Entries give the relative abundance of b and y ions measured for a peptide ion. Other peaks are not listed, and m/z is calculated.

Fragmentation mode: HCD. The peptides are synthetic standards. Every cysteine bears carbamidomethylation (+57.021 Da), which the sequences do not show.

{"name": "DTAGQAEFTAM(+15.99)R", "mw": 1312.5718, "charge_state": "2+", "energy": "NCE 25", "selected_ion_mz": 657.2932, "peak_mz": [175.119, 217.082, 288.119, 322.154, 345.140, 393.191, 473.199, 485.227, 494.239, 513.737, 544.236, 549.256, 599.780, 641.308, 673.279, 770.350, 820.347, 841.387, 921.395, 969.446, 992.432, 1026.467, 1097.504], "i": [8, 23, 12, 10, 24, 22, 26, 9, 37, 9, 22, 27, 3, 56, 10, 65, 4, 100, 2, 16, 1, 39, 10], "ann": ["y1", "b2", "b3", "y2", "b4", "y3", "b5", "y8^2", "y4", "y9^2", "b6", "y10^2", "y11^2", "y5", "b7", "y6", "b8", "y7", "b9", "y8", "b10", "y9", "y10"]}

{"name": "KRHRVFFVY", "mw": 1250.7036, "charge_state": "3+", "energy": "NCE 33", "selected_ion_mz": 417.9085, "peak_mz": [182.081, 281.150, 285.203, 289.685, 339.220, 412.754, 486.288, 535.822, 824.500, 971.569], "i": [56, 2, 3, 5, 3, 29, 100, 23, 2, 4], "ann": ["y1", "y2", "b2", "b4^2", "b5^2", "b6^2", "b7^2", "b8^2", "b6", "b7"]}

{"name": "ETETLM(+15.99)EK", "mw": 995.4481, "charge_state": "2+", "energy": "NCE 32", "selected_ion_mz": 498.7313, "peak_mz": [147.113, 231.098, 276.155, 423.191, 536.275, 637.323, 766.365, 867.413], "i": [28, 23, 27, 89, 78, 100, 46, 10], "ann": ["y1", "b2", "y2", "y3", "y4", "y5", "y6", "y7"]}

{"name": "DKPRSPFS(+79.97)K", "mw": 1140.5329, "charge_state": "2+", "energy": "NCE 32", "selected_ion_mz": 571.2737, "peak_mz": [147.113, 244.129, 314.111, 341.188, 414.722, 449.713, 497.283, 584.315, 828.436, 898.418], "i": [82, 100, 15, 14, 27, 26, 23, 49, 81, 86], "ann": ["y1", "b2", "y2", "b6^2", "b7^2", "y7^2", "b4", "b5", "b7", "y7"]}

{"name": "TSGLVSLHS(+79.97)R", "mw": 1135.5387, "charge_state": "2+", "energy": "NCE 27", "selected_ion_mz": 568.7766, "peak_mz": [175.119, 189.087, 246.108, 342.117, 359.193, 389.684, 446.226, 458.261, 474.737, 479.176, 518.253, 545.293, 592.260, 658.377, 679.292, 778.361, 891.445, 948.466, 1035.498], "i": [14, 35, 59, 7, 72, 9, 6, 34, 39, 10, 25, 9, 16, 5, 100, 71, 5, 35, 6], "ann": ["y1", "b2", "b3", "y2", "b4", "y6^2", "y7^2", "b5", "y8^2", "y3", "y9^2", "b6", "y4", "b7", "y5", "y6", "y7", "y8", "y9"]}

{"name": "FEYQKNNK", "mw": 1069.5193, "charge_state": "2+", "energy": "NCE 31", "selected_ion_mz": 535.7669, "peak_mz": [147.113, 261.156, 277.118, 375.199, 397.711, 462.233, 503.294, 631.352, 794.416, 923.458], "i": [15, 7, 78, 20, 35, 21, 28, 16, 100, 10], "ann": ["y1", "y2", "b2", "y3", "y6^2", "y7^2", "y4", "y5", "y6", "y7"]}

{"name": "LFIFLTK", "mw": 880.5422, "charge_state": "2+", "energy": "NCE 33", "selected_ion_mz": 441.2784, "peak_mz": [147.113, 248.160, 261.160, 361.245, 374.244, 508.313, 521.312, 621.397, 768.465], "i": [23, 67, 100, 48, 13, 65, 4, 88, 58], "ann": ["y1", "y2", "b2", "y3", "b3", "y4", "b4", "y5", "y6"]}

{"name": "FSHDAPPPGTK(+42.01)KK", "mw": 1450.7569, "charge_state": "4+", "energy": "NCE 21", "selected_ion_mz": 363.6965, "peak_mz": [147.113, 244.100, 273.684, 279.619, 298.852, 302.195, 328.145, 350.721, 372.167, 376.672, 399.248, 406.559, 435.570, 445.313, 447.774, 483.293, 487.194, 540.806, 546.361, 558.231, 603.382, 655.283, 700.435, 797.488], "i": [3, 18, 1, 13, 26, 1, 23, 53, 3, 5, 85, 5, 100, 4, 64, 5, 15, 8, 4, 30, 10, 7, 32, 7], "ann": ["y1", "b4^2", "y4^2", "b5^2", "y8^3", "y5^2", "b6^2", "y6^2", "b3", "b7^2", "y7^2", "y11^3", "y12^3", "y3", "y8^2", "y9^2", "b4", "y10^2", "y4", "b5", "y5", "b6", "y6", "y7"]}

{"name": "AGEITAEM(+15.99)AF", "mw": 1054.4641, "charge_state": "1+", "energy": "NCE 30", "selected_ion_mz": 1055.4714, "peak_mz": [129.066, 166.086, 237.123, 258.108, 371.193, 384.159, 472.240, 543.277, 672.320, 685.286, 819.355], "i": [13, 11, 39, 100, 41, 68, 44, 41, 51, 18, 30], "ann": ["b2", "y1", "y2", "b3", "b4", "y3", "b5", "b6", "b7", "y6", "b8"]}

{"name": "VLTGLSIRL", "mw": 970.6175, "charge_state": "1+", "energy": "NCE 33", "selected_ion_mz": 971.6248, "peak_mz": [213.160, 288.203, 371.229, 401.287, 484.313, 488.319, 571.345, 658.425, 684.429, 759.472, 840.530], "i": [31, 28, 60, 29, 44, 14, 34, 21, 12, 16, 100], "ann": ["b2", "y2", "b4", "y3", "b5", "y4", "b6", "y6", "b7", "y7", "b8"]}

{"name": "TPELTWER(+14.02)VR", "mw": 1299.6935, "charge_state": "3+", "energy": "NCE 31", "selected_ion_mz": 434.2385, "peak_mz": [175.119, 199.108, 222.656, 274.187, 328.150, 380.217, 430.741, 444.304, 487.283, 551.804, 600.330, 759.426, 860.474], "i": [7, 13, 3, 1, 1, 5, 18, 2, 64, 100, 46, 1, 1], "ann": ["y1", "b2", "y3^2", "y2", "b3", "y5^2", "y6^2", "y3", "y7^2", "y8^2", "y9^2", "y5", "y6"]}

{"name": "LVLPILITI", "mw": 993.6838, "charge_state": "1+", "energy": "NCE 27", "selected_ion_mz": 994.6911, "peak_mz": [213.160, 233.150, 326.244, 346.234, 423.297, 459.318, 536.381, 649.465, 669.455, 762.549, 782.539, 863.596], "i": [11, 6, 14, 2, 20, 4, 52, 100, 58, 33, 13, 11], "ann": ["b2", "y2", "b3", "y3", "b4", "y4", "b5", "b6", "y6", "b7", "y7", "b8"]}

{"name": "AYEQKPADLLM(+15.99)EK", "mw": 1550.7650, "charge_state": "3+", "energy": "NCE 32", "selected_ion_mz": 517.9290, "peak_mz": [147.113, 212.099, 235.108, 276.155, 364.150, 423.191, 466.742, 492.209, 530.789, 536.275, 594.818, 649.359, 659.340, 740.871, 764.386, 835.423, 903.421, 932.476, 1060.571], "i": [6, 3, 34, 7, 3, 22, 13, 1, 24, 24, 6, 19, 22, 13, 13, 7, 3, 100, 10], "ann": ["y1", "y3^2", "b2", "y2", "b3", "y3", "y8^2", "b4", "y9^2", "y4", "y10^2", "y5", "y11^2", "y12^2", "y6", "y7", "b8", "y8", "y9"]}

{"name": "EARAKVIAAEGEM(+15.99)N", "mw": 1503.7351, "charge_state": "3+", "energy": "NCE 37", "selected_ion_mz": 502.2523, "peak_mz": [133.061, 201.087, 280.096, 328.198, 357.188, 384.740, 420.259, 428.225, 455.777, 520.298, 548.809, 556.320, 613.330, 655.389, 686.848, 768.473, 839.510, 910.547, 1039.589, 1096.611, 1225.654], "i": [100, 30, 17, 36, 14, 19, 9, 13, 19, 21, 50, 79, 41, 73, 2, 29, 26, 16, 11, 7, 3], "ann": ["y1", "b2", "y2", "b6^2", "b3", "b7^2", "b8^2", "b4", "b9^2", "b10^2", "b11^2", "b5", "b12^2", "b6", "b13^2", "b7", "b8", "b9", "b10", "b11", "b12"]}